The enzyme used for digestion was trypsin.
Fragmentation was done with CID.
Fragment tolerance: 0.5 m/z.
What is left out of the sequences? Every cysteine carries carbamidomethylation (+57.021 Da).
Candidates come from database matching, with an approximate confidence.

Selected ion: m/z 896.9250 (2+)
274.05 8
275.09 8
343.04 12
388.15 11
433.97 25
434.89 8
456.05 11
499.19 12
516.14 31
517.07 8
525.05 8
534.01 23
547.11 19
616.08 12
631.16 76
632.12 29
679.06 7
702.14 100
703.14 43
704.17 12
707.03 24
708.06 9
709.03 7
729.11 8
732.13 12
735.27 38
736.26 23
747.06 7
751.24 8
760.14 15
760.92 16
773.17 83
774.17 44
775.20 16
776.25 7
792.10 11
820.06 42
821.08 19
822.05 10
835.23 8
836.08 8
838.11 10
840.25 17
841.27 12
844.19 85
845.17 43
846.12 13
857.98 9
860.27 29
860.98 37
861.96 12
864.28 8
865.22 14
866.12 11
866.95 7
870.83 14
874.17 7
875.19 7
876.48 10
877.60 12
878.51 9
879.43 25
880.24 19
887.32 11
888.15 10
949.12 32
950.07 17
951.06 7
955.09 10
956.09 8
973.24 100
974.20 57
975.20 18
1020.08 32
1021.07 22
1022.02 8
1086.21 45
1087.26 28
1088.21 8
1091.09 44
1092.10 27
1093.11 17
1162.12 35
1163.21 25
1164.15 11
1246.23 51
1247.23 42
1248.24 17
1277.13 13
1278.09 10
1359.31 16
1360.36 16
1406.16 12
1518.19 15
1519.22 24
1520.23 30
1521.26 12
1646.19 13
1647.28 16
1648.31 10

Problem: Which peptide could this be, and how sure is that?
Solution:
#1 LCCLCIEAAADQIQK (prob. 99%)

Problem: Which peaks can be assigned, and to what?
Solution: 388.15: y3, 516.14: y4, 631.16: y5, 702.14: y6, 773.17: y7, 844.19: y8, 973.24: y9, 1086.21: y10, 1246.23: y11, 1359.31: y12, 760.14: y13²⁺, 840.25: y14²⁺, 274.05: b2, 433.97: b3, 547.11: b4, 707.03: b5, 820.06: b6, 949.12: b7, 1020.08: b8, 1091.09: b9, 1162.12: b10, 1277.13: b11, 751.24: y13-H2O²⁺, 679.06: a5, 792.10: a6, 434.89: b3+i, 517.07: y4+i, 632.12: y5+i, 703.14: y6+i, 708.06: b5+i, 774.17: y7+i, 821.08: b6+i, 845.17: y8+i, 950.07: b7+i, 974.20: y9+i, 1021.07: b8+i, 1087.26: y10+i, 1092.10: b9+i, 1163.21: b10+i, 1247.23: y11+i, 1278.09: b11+i, 1360.36: y12+i